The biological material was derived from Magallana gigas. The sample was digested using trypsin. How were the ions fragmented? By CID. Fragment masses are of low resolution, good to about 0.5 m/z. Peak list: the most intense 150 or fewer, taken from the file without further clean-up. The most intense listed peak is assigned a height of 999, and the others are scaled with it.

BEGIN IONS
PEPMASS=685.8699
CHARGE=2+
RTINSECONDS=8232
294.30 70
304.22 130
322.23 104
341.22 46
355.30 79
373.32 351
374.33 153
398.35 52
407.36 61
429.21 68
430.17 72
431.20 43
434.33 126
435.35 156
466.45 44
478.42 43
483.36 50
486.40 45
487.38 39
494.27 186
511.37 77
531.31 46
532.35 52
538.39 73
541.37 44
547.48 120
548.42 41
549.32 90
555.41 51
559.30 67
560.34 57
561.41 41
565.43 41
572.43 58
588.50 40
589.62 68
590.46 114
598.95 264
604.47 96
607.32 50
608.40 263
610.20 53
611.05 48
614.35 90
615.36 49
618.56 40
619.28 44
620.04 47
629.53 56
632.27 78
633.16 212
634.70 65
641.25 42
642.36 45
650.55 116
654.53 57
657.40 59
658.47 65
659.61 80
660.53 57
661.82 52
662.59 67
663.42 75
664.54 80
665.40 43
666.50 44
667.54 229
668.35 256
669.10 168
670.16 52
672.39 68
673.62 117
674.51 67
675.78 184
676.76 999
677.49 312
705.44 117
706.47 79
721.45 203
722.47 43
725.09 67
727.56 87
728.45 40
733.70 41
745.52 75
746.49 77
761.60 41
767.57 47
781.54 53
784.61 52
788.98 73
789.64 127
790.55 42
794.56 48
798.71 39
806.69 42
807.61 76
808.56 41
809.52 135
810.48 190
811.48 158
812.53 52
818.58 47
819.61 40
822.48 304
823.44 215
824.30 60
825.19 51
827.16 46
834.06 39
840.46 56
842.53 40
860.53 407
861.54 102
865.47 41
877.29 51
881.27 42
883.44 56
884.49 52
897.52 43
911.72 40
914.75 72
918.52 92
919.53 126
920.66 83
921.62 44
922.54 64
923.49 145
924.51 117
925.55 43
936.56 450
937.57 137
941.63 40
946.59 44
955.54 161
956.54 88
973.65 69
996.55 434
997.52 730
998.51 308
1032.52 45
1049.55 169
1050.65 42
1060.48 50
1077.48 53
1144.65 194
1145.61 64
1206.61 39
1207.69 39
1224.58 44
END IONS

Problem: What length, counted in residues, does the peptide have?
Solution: Number of residues: 12.

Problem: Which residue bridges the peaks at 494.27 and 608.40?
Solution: A residue mass of 114.04, that of asparagine (N), matches the observed gap of 114.13.

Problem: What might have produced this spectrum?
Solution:
1. SSFLNTINSIFK | 0.98

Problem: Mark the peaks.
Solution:
304.22,b3-H2O
322.23,b3
435.35,b4
494.27,y4
531.31,b5-H2O
532.35,b5-NH3
549.32,b5
598.95,y10²⁺
608.40,y5
676.76,precursor-H2O²⁺
721.45,y6
722.47,y6 13C
822.48,y7
918.52,y8-H2O
919.53,y8-NH3
920.66,y8-NH3 13C
936.56,y8
937.57,y8 13C
1049.55,y9
1050.65,y9 13C
1077.48,b10
1206.61,b11-H2O
1224.58,b11